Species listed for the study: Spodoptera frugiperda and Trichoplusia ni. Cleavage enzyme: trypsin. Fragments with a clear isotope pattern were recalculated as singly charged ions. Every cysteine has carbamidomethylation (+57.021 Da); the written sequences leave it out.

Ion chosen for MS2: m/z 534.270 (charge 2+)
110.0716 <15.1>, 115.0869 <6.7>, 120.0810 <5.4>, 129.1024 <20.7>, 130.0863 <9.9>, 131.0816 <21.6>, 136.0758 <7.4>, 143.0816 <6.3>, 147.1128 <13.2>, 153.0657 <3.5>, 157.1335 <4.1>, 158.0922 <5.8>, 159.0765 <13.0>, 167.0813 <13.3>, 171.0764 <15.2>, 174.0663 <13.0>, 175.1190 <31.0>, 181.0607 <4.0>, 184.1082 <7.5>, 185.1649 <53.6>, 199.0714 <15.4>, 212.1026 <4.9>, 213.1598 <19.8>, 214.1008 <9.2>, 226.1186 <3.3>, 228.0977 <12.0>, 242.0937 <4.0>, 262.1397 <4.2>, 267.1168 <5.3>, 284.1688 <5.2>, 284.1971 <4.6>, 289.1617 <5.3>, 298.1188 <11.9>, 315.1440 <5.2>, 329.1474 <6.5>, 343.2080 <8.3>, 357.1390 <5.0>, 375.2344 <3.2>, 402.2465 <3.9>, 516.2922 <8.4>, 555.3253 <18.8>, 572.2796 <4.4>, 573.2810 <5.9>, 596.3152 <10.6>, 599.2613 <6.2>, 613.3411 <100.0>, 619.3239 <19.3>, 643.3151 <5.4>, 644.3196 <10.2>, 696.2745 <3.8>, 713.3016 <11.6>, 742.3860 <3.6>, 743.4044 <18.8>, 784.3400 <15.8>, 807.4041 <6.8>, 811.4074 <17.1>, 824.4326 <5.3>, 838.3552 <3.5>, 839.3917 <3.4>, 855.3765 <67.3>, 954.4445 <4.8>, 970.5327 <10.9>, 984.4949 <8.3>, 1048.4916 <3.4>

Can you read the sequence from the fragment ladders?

Given a precursor m/z of 534.270 and a charge of 2+, the neutral mass equals 1066.525 Da.

y series, read from the C-terminus, starting from water plus a proton (19.018):
y1 175.1190: +156.1012 = R
y(n) 599.2613: +424.1423 = a gap, not read here
y(n) 713.3016: +114.0403 = N
y(n) 784.3400: +71.0384 = A
y(n) 855.3765: +71.0365 = A
y(n) 954.4445: +99.0680 = V
Remaining mass between the last y ion and MH+: 113.09 = L/I

The b series goes from the N-terminus, and its starting value is a proton (1.007):
b2 213.1598: +212.1525 = a gap that may be L/I + V (this step gives no order)
b3 284.1971: +71.0373 = A

What the steps support is LVAAN{424.1423}R; they leave the rest open. I and L are not distinguished.

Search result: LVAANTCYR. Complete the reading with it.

424.1423 = TC(cam)Y (calculated 424.142)
Peptide mass: 1066.523 Da (calculated).

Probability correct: 0.99
Peak assignments: Y immonium at 136.0758, y1-NH3 at 158.0922, y1 at 175.1190, a2 at 185.1649, b2 at 213.1598, b3 at 284.1971, y4 at 599.2613, y5-NH3 at 696.2745, y5 at 713.3016, y6 at 784.3400, y7-NH3 at 838.3552, y7 at 855.3765, y8 at 954.4445